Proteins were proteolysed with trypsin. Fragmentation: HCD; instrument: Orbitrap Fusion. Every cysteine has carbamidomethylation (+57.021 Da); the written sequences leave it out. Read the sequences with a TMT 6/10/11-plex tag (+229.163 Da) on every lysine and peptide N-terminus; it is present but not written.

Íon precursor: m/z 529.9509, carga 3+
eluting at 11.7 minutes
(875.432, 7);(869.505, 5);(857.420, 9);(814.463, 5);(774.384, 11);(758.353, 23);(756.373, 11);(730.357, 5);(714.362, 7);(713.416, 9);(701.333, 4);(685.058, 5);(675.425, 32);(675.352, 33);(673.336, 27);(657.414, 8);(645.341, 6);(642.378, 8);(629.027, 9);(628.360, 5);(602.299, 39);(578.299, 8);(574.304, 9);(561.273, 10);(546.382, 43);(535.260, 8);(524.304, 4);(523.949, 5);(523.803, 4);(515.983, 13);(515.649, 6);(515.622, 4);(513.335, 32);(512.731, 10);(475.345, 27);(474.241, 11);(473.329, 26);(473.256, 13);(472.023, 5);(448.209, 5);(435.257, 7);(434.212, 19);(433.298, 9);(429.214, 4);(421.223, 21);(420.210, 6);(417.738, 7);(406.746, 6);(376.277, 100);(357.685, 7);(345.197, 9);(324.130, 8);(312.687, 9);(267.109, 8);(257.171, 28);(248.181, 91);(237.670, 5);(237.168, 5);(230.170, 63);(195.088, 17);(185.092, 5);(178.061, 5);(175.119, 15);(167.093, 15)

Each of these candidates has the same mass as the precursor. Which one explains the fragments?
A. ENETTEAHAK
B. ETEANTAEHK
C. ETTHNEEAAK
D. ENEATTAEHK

D; ENEATTAEHK.

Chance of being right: 99%
Assigned peaks: 230.170 [tag ion], 257.171 [y2²⁺], 312.687 [y3-H2O²⁺], 376.277 [y1], 473.256 [b2], 513.335 [y2], 523.949 [parent-H2O³⁺], 574.304 [a3], 602.299 [b3], 642.378 [y3], 645.341 [a4], 673.336 [b4], 713.416 [y4], 756.373 [b5-H2O], 774.384 [b5], 814.463 [y5], 857.420 [b6-H2O], 875.432 [b6]